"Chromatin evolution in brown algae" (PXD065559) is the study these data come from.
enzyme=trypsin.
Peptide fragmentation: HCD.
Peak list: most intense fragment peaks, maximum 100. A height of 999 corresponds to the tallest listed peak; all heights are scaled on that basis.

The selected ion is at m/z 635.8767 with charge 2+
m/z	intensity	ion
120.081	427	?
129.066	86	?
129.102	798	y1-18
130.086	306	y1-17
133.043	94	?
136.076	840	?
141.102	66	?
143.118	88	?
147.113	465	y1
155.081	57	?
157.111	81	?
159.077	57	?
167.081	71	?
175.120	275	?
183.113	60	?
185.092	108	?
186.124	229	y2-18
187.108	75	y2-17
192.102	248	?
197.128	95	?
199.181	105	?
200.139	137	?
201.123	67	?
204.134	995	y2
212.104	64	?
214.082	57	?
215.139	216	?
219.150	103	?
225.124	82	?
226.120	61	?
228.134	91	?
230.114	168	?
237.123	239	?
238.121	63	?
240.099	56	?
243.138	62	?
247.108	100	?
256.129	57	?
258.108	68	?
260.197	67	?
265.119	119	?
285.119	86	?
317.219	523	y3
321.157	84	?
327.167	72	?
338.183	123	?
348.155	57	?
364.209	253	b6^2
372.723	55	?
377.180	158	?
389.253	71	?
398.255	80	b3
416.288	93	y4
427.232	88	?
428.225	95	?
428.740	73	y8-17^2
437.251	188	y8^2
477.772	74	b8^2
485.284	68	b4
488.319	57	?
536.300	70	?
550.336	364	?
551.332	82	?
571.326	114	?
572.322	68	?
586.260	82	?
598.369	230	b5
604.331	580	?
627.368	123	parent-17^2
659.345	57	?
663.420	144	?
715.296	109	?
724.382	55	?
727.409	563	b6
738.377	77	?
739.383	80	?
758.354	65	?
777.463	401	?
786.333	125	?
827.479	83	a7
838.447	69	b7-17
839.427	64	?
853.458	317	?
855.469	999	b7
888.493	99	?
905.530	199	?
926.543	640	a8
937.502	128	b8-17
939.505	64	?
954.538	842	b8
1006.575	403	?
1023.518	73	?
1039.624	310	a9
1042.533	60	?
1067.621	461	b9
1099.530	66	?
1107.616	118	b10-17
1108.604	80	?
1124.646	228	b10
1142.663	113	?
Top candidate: RQISLEQVLGK
Match probability: 99%
Competing matches: -
Error: -1.3 ppm | Bonds covered: 8 of 10 | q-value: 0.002 | Precursor neutral mass: 1269.739 Da | Residues the ladder does not order: R1-I3